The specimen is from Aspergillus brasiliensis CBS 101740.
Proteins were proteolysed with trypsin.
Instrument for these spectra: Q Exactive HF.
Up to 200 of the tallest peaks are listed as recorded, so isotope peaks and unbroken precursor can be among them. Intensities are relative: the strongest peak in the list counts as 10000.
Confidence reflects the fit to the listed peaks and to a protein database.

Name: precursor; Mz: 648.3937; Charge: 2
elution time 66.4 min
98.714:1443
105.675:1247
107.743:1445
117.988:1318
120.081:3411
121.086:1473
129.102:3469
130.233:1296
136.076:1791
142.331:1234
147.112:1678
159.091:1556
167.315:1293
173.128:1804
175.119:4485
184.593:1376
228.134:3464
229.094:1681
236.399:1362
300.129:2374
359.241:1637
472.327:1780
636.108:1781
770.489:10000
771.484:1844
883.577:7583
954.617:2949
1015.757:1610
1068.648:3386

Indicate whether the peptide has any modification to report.
Negative.

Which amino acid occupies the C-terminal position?
R, that is, arginine.

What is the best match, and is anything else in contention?
INNALGQILLAR
Estimated confidence: 99%

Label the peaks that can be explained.
770.49 is y(7), 883.58 is y(8), 175.12 is y(1), 228.13 is b(2), 1068.65 is y(10), 954.62 is y(9), 300.13 is int(NNA), 472.33 is y(4), 229.09 is int(NN), 359.24 is y(3)

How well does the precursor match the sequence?
Theory gives m/z 648.3933; the error is then +0.6 ppm.

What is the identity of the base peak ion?
That's y(7) at m/z 770.489, in other words the last 7 residues (GQILLAR), charge 1+.

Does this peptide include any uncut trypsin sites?
Zero.